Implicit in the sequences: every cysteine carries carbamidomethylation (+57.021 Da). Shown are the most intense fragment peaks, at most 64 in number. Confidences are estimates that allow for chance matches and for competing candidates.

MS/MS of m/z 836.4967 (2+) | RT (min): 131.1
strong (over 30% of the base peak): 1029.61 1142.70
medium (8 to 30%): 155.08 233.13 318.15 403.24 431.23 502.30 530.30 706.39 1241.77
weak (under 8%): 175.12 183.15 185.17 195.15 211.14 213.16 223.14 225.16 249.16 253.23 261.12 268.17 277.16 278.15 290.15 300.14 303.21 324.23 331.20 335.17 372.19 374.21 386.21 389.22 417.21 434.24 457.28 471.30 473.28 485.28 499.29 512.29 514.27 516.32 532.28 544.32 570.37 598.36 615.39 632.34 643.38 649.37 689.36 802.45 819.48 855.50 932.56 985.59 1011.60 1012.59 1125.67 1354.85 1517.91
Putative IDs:
* GPYLVLPILGPTYLR (confidence 0.70)
* GPYIVLPILGPTYLR (confidence 0.25)
Annotation (first sequence): 155.08 b2, 175.12 y1, 183.15 int(LP-CO), 185.17 int(LV-CO), 211.14 int(LP), 213.16 int(LV), 233.13 int(PY-CO), 249.16 int(YL-CO), 261.12 int(PY), 268.17 int(LGP), 277.16 int(YL), 290.15 a3, 300.14 b3-H2O, 318.15 b3, 324.23 int(LPI), 374.21 int(PYL), 403.24 a4, 431.23 b4, 434.24 y3-NH3, 473.28 int(PYLV), 502.30 a5, 512.29 b5-H2O, 530.30 b5, 615.39 a6, 632.34 y5-NH3, 643.38 b6, 649.37 y5, 689.36 y6-NH3, 706.39 y6, 802.45 y7-NH3, 819.48 y7, 932.56 y8, 1011.60 y9-H2O, 1012.59 y9-NH3, 1029.61 y9, 1125.67 y10-NH3, 1142.70 y10, 1241.77 y11, 1354.85 y12, 1517.91 y13

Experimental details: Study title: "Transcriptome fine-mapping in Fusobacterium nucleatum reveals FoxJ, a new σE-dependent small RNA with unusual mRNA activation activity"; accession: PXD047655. Taxonomy: Fusobacterium nucleatum subsp. nucleatum ATCC 23726. Experimental condition: strain: ATCC 23726; material: cells; genome: NZ_CP028109.1. The digest was prepared with trypsin. Instrument = Orbitrap Fusion; fragmentation = HCD.